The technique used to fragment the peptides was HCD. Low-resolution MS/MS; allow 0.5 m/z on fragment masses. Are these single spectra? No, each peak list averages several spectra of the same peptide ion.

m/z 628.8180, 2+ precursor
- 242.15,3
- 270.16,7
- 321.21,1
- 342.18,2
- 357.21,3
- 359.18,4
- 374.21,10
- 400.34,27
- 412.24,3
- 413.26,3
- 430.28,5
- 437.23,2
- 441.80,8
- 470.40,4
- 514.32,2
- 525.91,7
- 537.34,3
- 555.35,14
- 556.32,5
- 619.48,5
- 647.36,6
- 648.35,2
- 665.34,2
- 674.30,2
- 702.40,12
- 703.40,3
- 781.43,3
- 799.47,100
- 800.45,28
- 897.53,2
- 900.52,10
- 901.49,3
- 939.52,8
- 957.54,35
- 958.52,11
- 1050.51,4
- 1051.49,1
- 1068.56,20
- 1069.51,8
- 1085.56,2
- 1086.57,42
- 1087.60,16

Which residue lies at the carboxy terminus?
Lysine, written K.

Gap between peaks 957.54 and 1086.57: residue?
A residue mass of 129.04, that of glutamate (E), matches the observed gap of 129.03.

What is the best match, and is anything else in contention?
AVEGTPFEC(+57.02)L(+6.02)K [very high, 99%]

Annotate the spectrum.
357.21 [b4] | 400.34 [y6^2] | 430.28 [a5] | 441.80 [y7-18^2] | 470.40 [y8-18^2] | 555.35 [y4 or b6] | 702.40 [y5 or b7] | 781.43 [y6-18] | 799.47 [y6] | 800.45 [y6 13C] | 900.52 [y7] | 901.49 [y7 13C] | 939.52 [y8-18] | 957.54 [y8] | 958.52 [y8 13C] | 1068.56 [y9-18] | 1086.57 [y9] | 1087.60 [y9 13C]

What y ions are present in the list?
y6, y7, y8 and y9.